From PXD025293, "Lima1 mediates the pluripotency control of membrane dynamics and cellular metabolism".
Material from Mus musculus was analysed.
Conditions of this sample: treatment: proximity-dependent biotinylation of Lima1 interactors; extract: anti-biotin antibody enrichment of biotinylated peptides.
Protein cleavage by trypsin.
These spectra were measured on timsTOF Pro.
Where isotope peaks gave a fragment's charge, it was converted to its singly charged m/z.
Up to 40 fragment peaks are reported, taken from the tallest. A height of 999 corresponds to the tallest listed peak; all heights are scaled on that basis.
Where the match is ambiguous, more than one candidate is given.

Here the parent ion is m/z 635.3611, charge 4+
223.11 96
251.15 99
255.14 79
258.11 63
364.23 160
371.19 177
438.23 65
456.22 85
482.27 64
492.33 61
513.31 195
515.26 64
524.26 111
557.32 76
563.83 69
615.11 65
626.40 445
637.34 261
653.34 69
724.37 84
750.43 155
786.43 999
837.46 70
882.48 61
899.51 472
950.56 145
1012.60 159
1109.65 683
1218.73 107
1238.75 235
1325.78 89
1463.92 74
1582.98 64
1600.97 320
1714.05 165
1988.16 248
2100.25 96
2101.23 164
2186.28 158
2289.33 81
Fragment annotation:
223.11: a2+
251.15: internal IH
255.14: y2-NH3+
364.23: internal IHL
492.33: internal HLLK
513.31: y4+
515.26: internal IC(+57.02)LQ
524.26: internal SWIH
626.40: y5+
786.43: y6+
882.48: y7-NH3+
899.51: y7+
1012.60: y8+
1109.65: y9+
1463.92: y12+
1600.97: y13+
1714.05: y14+
2100.25: y17+
2101.23: y17+ 13C
Likeliest peptide: YSTSLSWIHLLKPLIC(+57.02)LQLPR [high]
PTMs: carbamidomethylation on C16 | Matched intensity: 65% | Cleavages seen: 10 of 20 | Organism: Mus musculus | Observed mass: 2537.415 Da